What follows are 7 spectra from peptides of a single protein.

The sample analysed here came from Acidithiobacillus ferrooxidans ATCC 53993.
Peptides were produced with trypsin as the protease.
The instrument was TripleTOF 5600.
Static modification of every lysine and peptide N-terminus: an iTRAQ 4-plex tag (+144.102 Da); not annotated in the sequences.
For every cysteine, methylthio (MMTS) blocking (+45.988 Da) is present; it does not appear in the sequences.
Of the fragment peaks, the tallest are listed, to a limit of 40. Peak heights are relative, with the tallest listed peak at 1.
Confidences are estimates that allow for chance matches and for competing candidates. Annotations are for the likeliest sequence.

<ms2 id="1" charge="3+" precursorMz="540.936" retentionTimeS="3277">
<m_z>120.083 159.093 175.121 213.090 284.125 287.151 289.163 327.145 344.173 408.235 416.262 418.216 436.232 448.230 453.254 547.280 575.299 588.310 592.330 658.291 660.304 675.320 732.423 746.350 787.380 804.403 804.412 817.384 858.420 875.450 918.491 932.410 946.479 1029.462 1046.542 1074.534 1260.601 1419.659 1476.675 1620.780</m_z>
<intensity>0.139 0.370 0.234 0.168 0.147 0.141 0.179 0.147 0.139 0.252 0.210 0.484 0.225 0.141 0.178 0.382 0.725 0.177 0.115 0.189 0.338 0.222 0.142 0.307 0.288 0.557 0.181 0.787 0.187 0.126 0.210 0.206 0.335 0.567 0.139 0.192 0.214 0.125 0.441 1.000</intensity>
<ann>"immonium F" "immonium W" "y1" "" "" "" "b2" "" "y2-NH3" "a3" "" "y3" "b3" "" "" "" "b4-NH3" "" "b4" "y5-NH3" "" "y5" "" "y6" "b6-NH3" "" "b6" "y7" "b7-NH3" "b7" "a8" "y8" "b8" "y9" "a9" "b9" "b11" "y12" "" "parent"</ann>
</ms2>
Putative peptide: GSFRPDAAQEGWR
ID confidence: 0.99

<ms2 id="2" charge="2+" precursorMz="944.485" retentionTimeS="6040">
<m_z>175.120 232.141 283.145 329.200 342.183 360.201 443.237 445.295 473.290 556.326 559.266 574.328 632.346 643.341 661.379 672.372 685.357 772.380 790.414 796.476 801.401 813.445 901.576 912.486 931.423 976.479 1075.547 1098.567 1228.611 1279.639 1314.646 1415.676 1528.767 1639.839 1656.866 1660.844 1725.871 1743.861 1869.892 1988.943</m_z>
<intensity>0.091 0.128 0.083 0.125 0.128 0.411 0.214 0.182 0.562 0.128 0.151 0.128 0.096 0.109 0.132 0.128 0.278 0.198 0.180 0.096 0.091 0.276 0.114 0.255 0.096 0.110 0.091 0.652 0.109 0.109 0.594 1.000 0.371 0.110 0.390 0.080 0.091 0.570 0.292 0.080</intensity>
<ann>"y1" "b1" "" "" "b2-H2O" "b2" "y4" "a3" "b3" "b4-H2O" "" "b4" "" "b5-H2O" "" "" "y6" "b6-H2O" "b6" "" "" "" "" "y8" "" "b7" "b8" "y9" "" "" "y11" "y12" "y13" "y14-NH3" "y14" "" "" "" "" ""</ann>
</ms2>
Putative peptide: SQITSEWVQLENGPR
ID confidence: 0.99

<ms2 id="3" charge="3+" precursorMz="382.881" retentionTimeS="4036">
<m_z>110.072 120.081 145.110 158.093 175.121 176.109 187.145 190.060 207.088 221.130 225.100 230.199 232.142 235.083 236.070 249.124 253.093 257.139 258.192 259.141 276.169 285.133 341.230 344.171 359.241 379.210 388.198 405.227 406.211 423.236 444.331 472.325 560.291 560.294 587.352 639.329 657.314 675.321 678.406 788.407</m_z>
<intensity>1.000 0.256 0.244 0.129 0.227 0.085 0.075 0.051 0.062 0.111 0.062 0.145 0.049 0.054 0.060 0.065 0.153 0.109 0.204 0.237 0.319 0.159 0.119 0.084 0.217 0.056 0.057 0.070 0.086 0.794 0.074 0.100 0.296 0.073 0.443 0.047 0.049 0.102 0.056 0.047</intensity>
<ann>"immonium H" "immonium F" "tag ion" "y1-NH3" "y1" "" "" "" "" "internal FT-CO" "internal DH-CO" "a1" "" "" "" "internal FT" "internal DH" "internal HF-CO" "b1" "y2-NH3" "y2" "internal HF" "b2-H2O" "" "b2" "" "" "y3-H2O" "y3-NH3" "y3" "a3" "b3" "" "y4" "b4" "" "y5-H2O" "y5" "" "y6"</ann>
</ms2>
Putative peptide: LTLDHFTR
ID confidence: 0.99

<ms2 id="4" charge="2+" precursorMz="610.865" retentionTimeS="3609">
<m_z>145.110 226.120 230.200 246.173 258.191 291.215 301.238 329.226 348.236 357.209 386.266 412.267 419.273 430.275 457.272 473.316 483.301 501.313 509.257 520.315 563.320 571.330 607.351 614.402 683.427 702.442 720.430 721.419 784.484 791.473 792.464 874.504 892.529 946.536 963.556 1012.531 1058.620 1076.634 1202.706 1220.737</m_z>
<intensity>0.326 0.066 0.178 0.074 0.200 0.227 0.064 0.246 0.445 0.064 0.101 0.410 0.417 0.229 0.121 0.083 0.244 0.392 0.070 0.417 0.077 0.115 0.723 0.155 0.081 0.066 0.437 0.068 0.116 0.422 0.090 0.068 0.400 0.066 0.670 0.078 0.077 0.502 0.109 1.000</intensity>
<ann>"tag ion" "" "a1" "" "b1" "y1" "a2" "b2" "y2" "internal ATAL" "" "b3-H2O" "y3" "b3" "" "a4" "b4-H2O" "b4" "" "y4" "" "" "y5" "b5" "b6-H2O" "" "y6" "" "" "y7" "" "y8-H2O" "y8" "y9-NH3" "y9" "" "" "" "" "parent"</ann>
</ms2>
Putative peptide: IATALSTAGK
ID confidence: 0.99

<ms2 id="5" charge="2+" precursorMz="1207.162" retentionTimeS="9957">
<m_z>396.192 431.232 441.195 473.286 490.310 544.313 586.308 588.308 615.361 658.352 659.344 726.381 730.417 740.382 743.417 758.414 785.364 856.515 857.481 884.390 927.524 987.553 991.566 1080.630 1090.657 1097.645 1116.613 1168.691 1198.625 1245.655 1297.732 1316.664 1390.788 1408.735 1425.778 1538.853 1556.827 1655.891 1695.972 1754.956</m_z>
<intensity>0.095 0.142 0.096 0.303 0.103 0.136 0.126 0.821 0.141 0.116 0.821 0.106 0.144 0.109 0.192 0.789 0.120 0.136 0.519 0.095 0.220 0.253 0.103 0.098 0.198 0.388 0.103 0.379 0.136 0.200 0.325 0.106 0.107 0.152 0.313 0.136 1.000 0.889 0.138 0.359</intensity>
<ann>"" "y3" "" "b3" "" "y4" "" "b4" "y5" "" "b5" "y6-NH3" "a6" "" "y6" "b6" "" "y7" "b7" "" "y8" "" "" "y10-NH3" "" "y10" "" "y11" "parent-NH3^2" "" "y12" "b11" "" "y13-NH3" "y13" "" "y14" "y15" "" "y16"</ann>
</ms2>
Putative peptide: TLNDAVVMQEAGLAIQALQQR
ID confidence: 0.99

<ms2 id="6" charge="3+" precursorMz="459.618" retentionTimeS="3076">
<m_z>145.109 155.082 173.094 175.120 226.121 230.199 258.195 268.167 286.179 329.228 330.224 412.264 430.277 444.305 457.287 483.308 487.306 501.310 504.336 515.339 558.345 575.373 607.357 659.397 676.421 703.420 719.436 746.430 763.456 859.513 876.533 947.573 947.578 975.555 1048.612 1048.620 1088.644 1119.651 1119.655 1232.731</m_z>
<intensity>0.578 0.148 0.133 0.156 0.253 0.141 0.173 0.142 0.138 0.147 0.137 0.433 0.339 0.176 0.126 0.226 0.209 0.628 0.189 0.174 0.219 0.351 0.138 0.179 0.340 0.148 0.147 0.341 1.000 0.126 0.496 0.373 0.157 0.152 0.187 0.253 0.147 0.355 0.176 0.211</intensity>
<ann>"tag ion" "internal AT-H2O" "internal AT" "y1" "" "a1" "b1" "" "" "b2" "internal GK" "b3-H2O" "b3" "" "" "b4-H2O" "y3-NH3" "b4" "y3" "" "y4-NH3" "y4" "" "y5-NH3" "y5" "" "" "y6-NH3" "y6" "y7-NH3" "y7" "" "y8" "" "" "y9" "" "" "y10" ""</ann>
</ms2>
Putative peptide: IATALSTAGKR
ID confidence: 0.99

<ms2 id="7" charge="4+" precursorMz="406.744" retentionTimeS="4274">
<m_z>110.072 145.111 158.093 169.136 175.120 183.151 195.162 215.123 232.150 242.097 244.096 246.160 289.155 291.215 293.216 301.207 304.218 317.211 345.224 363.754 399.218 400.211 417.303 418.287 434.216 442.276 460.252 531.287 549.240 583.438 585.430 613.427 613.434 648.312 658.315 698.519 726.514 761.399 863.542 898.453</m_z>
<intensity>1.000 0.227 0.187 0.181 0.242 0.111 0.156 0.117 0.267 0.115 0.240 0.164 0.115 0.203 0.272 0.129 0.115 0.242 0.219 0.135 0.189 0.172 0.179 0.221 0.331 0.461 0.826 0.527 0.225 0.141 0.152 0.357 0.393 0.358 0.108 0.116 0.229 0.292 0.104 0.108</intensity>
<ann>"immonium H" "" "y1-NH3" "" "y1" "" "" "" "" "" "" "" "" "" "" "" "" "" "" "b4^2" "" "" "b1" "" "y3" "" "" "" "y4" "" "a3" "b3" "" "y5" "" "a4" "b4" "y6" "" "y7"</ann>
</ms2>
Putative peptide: KPVLHLVDQMR
ID confidence: 0.99

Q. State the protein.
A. Dienelactone hydrolase family protein (DN052_14775, A0A2W1JZP9).

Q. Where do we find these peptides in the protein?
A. SQITSEWVQLENGPR (2-16), TLNDAVVMQEAGLAIQALQQR (83-103), KPVLHLVDQMR (155-165), IATALSTAGK (187-196), IATALSTAGKR (187-197), GSFRPDAAQEGWR (216-228), LTLDHFTR (229-236).

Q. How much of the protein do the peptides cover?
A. Covered: 79 of 242 residues = 33%.